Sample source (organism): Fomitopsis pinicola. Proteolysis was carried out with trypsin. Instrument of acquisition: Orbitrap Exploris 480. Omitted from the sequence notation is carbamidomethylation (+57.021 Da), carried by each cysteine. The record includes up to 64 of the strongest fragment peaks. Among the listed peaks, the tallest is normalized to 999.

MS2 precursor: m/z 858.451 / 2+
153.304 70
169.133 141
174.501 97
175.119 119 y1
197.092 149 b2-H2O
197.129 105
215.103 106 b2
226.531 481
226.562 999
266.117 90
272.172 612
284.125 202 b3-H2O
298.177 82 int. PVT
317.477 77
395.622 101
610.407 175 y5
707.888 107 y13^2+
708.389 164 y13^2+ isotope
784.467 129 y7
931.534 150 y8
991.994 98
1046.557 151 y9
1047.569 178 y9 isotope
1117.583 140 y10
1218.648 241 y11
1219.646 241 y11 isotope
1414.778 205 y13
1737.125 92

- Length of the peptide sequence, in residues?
  Length: 16 residues.

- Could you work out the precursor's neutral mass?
  Taking the proton mass 1.00728 off the m/z and then multiplying by 2 gives 1714.887 Da.

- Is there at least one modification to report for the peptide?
  Yes, this peptide carries acetylation on the N-terminus.

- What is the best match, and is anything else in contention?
  * [Acetyl]-ATSPVTADFSSPPLKR - near certain, 99%

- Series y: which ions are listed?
  y1, y5, y7, y8, y9, y10, y11 and y13.

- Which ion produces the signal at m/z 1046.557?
  It is y9 at m/z 1046.557: the last 9 residues (DFSSPPLKR), charge 1+.

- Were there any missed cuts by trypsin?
  1 in total, after K15.